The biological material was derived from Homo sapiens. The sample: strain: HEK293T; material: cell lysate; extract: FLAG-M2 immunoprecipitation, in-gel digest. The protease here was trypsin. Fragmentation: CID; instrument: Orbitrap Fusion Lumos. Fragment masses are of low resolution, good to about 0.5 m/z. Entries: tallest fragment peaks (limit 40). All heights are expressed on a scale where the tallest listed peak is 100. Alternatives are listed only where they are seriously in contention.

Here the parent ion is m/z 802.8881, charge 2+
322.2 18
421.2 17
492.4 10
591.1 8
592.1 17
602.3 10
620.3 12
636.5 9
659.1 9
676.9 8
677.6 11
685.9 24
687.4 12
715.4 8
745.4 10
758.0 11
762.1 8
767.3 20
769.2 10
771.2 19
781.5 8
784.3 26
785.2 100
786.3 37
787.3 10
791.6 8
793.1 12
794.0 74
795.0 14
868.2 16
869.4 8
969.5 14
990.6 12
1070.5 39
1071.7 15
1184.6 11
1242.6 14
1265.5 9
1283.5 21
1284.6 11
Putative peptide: SFQTATTTM[Oxidation]QAVFR [very high]
Modified residues: oxidation on M9; Chemical formula: C69H109N19O23S; Calculated monoisotopic mass: 1603.7664 Da; Mass error: -3.0 ppm; Explained intensity: 46%; Source protein: Isoform 2 of NMDA receptor synaptonuclear signaling and neuronal migration factor (NSMF, Q6X4W1-2); Observed mass: 1603.762 Da; Termini: one end was not made by the enzyme; Residues whose order the peaks leave open: S1-F2, T4-A5, F13-R14
Explained peaks: 322.2 (y2+) | 421.2 (y3+) | 492.4 (y4+) | 602.3 (y5-H2O+) | 620.3 (y5+) | 676.9 (y12-H2O++) | 685.9 (y12++) | 767.3 (y6+) | 794.0 (p-H2O++) | 969.5 (y8+) | 1070.5 (y9+) | 1071.7 (y9+ 13C) | 1184.6 (b11+) | 1242.6 (y11+) | 1265.5 (b12-H2O+) | 1283.5 (b12+) | 1284.6 (b12+ 13C)